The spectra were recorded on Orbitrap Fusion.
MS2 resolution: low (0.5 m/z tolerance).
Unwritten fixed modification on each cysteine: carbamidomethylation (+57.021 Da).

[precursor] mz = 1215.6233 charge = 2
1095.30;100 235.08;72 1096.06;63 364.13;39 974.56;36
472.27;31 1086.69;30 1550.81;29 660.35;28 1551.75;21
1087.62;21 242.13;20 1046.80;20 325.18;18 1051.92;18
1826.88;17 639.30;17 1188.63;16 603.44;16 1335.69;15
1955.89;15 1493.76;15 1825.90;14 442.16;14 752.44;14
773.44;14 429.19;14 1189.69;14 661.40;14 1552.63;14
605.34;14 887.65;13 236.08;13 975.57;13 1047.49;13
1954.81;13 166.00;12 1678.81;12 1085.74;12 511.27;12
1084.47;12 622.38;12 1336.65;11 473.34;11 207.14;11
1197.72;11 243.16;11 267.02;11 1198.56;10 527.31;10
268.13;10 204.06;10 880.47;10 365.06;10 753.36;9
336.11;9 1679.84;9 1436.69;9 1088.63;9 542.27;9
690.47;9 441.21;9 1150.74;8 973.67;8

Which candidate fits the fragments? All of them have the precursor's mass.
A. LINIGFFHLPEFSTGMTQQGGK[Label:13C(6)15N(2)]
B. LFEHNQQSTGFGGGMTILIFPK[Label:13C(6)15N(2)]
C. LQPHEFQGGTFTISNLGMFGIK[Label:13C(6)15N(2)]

Select C (LQPHEFQGGTFTISNLGMFGIK[Label:13C(6)15N(2)]).

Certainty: 99%
What each peak is: y3 (325.18); y4 (472.27); y5 (603.44); y6 (660.35); y7 (773.44); y9 (974.56); y10 (1087.62); y11 (1188.63); y12 (1335.69); y13 (1436.69); y14 (1493.76); y15 (1550.81); y16 (1678.81); y17 (1825.90); y19++ (1046.80); y20++ (1095.30); b2 (242.13); b5 (605.34); b6 (752.44); b7 (880.47); y4 isotope (473.34); y6 isotope (661.40); y9 isotope (975.57); y10 isotope (1088.63); y11 isotope (1189.69); y12 isotope (1336.65); y15 isotope (1551.75); y16 isotope (1679.84); y17 isotope (1826.88)